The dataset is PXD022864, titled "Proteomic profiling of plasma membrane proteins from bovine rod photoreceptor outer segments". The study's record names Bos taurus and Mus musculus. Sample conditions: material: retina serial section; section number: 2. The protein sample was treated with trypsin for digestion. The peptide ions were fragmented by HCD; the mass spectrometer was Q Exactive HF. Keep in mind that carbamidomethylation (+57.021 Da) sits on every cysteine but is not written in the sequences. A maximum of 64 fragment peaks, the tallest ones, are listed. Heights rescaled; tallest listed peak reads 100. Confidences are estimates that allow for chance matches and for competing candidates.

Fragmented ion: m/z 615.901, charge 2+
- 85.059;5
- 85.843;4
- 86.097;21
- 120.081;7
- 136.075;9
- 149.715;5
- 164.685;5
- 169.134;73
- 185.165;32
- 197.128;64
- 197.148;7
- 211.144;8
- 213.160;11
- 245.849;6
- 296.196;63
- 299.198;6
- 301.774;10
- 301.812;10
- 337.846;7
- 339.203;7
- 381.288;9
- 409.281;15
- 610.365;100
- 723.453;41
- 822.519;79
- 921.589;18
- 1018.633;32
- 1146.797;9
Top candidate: VLPVVLPLQPR (0.99)
Formula: C59H103N15O13 | Share of listed intensity explained: 86% | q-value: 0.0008 | Source protein: Rod outer segment membrane protein 1 (Rom1, P32958) | Protein positions: 4-14 | Protein's organism: Mus musculus | Precursor neutral mass: 1229.787 Da | Specificity: one end was not made by the enzyme | Stretches of unproven order: V1-L2, P7-R11
Identified fragments:
- 85.059;5 "none"
- 85.843;4 "none"
- 86.097;21 "imm L/I"
- 120.081;7 "none"
- 136.075;9 "none"
- 149.715;5 "none"
- 164.685;5 "none"
- 169.134;73 "int PV-CO"
- 185.165;32 "a2"
- 197.128;64 "int PV"
- 197.148;7 "none"
- 211.144;8 "int LP"
- 213.160;11 "b2"
- 245.849;6 "none"
- 296.196;63 "int PVV"
- 299.198;6 "none"
- 301.774;10 "none"
- 301.812;10 "none"
- 337.846;7 "none"
- 339.203;7 "int PLQ"
- 381.288;9 "a4"
- 409.281;15 "b4"
- 610.365;100 "y5"
- 723.453;41 "y6"
- 822.519;79 "y7"
- 921.589;18 "y8"
- 1018.633;32 "y9"
- 1146.797;9 "none"